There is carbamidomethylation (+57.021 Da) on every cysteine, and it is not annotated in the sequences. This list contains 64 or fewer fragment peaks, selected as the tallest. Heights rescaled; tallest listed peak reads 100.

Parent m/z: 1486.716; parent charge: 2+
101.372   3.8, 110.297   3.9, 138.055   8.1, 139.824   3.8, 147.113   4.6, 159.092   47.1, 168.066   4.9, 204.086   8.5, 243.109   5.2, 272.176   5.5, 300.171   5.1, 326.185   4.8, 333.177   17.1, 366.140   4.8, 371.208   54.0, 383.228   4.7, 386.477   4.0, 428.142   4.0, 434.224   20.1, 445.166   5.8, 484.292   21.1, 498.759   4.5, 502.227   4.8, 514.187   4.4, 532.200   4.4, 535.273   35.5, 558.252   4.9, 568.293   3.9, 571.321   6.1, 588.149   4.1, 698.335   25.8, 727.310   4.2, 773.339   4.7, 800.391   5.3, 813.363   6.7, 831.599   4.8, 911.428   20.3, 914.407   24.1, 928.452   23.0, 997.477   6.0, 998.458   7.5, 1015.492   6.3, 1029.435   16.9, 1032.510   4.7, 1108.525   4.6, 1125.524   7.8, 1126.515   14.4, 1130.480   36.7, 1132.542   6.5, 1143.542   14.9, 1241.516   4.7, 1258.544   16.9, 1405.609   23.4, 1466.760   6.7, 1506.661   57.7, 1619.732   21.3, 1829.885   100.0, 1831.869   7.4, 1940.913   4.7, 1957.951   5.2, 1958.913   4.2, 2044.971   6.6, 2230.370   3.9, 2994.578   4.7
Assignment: ALWLSDNQSQPLLTFQTDTDYTTGEK
Estimated confidence: 99%
Modifications: none | Share of listed intensity explained: 84% | Bond coverage: 20 of 25 | Protein match: Leucine-rich repeat-containing protein 1 (LRRC1, Q9BTT6) | Order not shown by the fragments: A1-W3, D6-N7, P11-L12, G24-E25
Annotation: y16+ at 1829.885, y13+ at 1506.661, b3+ at 371.208, Imm-W at 159.092, y10+ at 1130.480, y5+ at 535.273, y6+ at 698.335, y8+ at 914.407, y12+ at 1405.609, b8+ at 928.452, y14+ at 1619.732, b4+ at 484.292, b8-NH3+ at 911.428, y4+ at 434.224, y3+ at 333.177, y9+ at 1029.435, y11+ at 1258.544, b10+ at 1143.542, b10-NH3+ at 1126.515, b10-H2O+ at 1125.524, b9-NH3+ at 998.458, y7+ at 813.363, b13+ at 1466.760, y18+ at 2044.971, b9+ at 1015.492, b5+ at 571.321, b9-H2O+ at 997.477, int. SDNQ at 445.166, int. LW-CO at 272.176, b7+ at 800.391, y17+ at 1957.951, int. NQ at 243.109, int. LW at 300.171, int. WLSD at 502.227, y11-NH3+ at 1241.516, y17-NH3+ at 1940.913, y1+ at 147.113

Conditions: The sample was sourced from Homo sapiens. The sample: material: kidney tissue; method: LC-MS/MS, Q Exactive HF. Peptides were produced with trypsin as the protease. Which fragmentation method? HCD.